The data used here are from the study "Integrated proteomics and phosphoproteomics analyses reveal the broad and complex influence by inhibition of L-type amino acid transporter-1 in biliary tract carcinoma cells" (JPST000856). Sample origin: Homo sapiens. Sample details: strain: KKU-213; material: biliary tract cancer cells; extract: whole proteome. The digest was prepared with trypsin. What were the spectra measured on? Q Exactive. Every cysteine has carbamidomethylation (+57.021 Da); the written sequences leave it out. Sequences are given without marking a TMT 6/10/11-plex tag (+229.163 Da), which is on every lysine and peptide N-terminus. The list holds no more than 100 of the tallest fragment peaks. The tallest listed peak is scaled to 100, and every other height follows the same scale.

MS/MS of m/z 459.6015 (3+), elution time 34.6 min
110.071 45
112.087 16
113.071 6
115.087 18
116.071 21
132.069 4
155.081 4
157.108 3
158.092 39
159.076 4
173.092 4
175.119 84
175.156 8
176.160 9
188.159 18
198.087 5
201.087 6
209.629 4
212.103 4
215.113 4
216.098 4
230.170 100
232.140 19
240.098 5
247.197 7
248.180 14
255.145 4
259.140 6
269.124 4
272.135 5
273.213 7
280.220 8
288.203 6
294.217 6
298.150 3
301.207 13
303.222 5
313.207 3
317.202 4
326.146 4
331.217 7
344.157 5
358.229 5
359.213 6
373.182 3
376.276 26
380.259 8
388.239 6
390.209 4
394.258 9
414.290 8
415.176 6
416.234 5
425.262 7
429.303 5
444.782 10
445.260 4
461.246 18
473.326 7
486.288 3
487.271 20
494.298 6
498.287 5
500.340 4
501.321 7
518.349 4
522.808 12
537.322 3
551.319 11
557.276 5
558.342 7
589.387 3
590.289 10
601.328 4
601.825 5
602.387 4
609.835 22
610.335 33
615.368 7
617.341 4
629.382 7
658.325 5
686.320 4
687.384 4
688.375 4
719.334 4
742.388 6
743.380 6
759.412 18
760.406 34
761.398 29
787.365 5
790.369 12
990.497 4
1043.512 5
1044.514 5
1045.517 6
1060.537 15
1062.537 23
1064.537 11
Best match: KAEEAGGTR
How sure: confident, 99%
Alternative assignments: none found
Modified residues: only the fixed ones; Molecular formula: C52[13C]8H103N15[15N]2O19; Calculated mass: 1375.7825 Da; Mass error: +0.1 ppm; Matched intensity: 33%; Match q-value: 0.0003; Species: Homo sapiens
Assigned peaks:
175.119: y1 +R
390.209: y4 +GGT
461.246: y5 +A
590.289: y6 +E
719.334: y7 +E
790.369: y8 +A
294.217: b1++ +K
394.258: b3++ +AE
494.298: b5++ +EA
522.808: b6++ +G
551.319: b7++ +G
157.108: y1-H2O
158.092: y1-NH3
259.140: y2-NH3
373.182: y4-NH3
198.087: GGT-H2O internal
216.098: GGT internal
112.087: imm(R-NH3)
230.170: whole tag